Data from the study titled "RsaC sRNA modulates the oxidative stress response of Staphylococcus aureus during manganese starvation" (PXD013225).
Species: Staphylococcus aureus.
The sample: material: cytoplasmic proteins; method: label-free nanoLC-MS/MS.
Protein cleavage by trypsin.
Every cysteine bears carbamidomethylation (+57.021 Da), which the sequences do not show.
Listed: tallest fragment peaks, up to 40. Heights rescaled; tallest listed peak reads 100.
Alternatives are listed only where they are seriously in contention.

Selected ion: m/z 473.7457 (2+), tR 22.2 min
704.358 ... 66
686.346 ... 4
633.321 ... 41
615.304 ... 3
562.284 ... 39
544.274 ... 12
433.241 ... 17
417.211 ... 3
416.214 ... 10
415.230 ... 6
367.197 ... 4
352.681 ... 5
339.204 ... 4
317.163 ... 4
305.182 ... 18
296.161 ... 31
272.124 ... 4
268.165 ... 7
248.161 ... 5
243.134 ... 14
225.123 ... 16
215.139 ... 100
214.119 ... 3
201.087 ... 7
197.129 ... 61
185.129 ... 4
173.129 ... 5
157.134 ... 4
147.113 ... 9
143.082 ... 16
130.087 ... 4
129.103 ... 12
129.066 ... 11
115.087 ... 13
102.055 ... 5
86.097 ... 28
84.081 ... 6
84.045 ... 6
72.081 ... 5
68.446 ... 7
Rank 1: EIAAEQGTK 99%
Mods: none
Chemical formula: C39H67N11O16
Theoretical neutral mass: 945.4767 Da
Intensity explained: 83%
Backbone bonds with an ion: 7 of 8
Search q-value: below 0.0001
Measured neutral mass: 945.477 Da
Matched peaks: 84.045 = immonium E-H2O; 84.081 = immonium K-NH3; 86.097 = immonium L/I; 102.055 = a1; 115.087 = int(AA-CO); 129.103 = y1-H2O; 130.087 = y1-NH3; 143.082 = int(AA); 147.113 = y1; 157.134 = int(IA-CO); 185.129 = int(IA); 201.087 = int(AE); 215.139 = a2; 225.123 = b2-H2O; 243.134 = b2; 248.161 = y2; 272.124 = int(AAE); 296.161 = b3-H2O; 305.182 = y3; 317.163 = y6^2+; 352.681 = y7^2+; 367.197 = b4-H2O; 415.230 = y4-H2O; 416.214 = y4-NH3; 433.241 = y4; 544.274 = y5-H2O; 562.284 = y5; 633.321 = y6; 686.346 = y7-H2O; 704.358 = y7